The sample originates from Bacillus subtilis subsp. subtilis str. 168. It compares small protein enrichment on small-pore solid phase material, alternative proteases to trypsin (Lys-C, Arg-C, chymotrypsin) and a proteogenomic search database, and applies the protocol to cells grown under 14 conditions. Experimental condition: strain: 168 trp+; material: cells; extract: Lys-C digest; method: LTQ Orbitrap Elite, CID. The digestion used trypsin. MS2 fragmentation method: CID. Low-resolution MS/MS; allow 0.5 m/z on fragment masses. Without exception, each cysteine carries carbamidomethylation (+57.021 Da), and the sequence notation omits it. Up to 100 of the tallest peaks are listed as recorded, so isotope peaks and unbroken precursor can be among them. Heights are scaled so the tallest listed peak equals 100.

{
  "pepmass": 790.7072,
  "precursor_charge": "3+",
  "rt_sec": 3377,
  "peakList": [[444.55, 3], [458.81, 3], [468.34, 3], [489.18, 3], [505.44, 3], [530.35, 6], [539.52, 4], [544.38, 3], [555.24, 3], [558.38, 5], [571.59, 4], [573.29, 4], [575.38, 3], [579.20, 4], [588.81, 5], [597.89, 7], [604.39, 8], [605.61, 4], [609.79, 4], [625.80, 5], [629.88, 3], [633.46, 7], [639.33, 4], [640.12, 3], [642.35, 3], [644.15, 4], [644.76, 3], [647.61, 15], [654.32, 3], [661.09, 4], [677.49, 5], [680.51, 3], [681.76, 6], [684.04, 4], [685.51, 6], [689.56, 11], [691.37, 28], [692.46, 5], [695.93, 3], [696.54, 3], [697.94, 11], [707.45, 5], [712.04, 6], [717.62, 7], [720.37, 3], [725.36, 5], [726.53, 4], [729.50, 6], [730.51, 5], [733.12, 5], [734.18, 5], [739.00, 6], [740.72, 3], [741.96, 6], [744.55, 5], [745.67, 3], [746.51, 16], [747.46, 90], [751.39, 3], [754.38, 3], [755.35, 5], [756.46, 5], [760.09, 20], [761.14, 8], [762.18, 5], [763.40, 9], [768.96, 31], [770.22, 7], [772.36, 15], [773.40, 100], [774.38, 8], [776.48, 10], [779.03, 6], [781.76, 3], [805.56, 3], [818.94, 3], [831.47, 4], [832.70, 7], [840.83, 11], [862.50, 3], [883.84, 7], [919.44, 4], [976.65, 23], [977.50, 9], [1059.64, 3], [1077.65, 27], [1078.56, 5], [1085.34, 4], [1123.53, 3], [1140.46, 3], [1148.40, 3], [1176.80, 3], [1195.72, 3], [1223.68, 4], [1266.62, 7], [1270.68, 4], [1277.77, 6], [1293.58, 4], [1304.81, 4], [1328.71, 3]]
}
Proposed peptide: K[+43.0058]YKPNMTCQVTGEVSDDNLK, probability 45%; [+43.0058]-KYKPNMTCQVTGEVSDDNLK, probability 25%; KYK[+43.0058]PNMTCQVTGEVSDDNLK, probability 15%
Organism: Bacillus subtilis; Neutral mass: 2369.100 Da
Identified fragments (first sequence): 604.39 is y(5) | 647.61 is b(10)^2 | 691.37 is y(6) | 692.46 is y(6) 13C | 697.94 is b(11)^2 | 772.36 is y(7)-H2O | 773.40 is y(7)-NH3 | 774.38 is y(7)-NH3 13C | 805.56 is b(6) | 840.83 is b(14)^2 | 919.44 is y(8) | 976.65 is y(9) | 977.50 is y(9) 13C | 1077.65 is y(10) | 1078.56 is y(10) 13C | 1304.81 is y(12)